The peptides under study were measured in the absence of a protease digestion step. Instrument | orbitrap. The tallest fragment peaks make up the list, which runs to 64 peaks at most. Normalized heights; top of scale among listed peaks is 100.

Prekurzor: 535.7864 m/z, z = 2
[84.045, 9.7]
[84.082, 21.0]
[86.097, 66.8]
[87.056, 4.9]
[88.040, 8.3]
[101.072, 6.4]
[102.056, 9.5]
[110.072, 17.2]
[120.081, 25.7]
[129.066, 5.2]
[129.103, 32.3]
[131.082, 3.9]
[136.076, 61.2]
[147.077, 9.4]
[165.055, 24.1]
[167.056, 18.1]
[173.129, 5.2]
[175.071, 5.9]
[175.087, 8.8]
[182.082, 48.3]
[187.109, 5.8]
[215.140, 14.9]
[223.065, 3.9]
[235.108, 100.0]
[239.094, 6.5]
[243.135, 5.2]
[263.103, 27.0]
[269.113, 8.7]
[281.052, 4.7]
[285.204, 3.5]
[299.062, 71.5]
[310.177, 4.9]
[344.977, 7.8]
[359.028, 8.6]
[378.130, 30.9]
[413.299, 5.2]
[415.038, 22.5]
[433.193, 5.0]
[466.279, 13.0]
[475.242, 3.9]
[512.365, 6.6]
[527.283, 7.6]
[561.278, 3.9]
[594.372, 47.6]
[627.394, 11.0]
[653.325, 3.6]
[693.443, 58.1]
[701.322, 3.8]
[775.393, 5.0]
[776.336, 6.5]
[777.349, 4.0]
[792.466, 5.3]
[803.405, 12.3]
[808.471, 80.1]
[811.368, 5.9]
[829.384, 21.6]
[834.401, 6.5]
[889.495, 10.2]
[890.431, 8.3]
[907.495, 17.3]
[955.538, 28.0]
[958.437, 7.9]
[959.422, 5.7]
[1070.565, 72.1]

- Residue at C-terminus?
  Tyrosine, i.e. Y.

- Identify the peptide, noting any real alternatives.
  1. DFDVKRKY | 0.99

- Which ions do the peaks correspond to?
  {"y1+": 182.082, "y2+": 310.177, "y3+": 466.279, "y4+": 594.372, "y5+": 693.443, "y6+": 808.471, "y7+": 955.538, "b2+": 263.103, "b3+": 378.130, "b7+": 889.495, "a1+": 88.040, "a2+": 235.108, "prec+": 1070.565, "int(KR)": 285.204, "int(KRK)": 413.299, "int(VKRK)": 512.365, "K-NH3 immonium": 84.082, "F immonium": 120.081, "Y immonium": 136.076}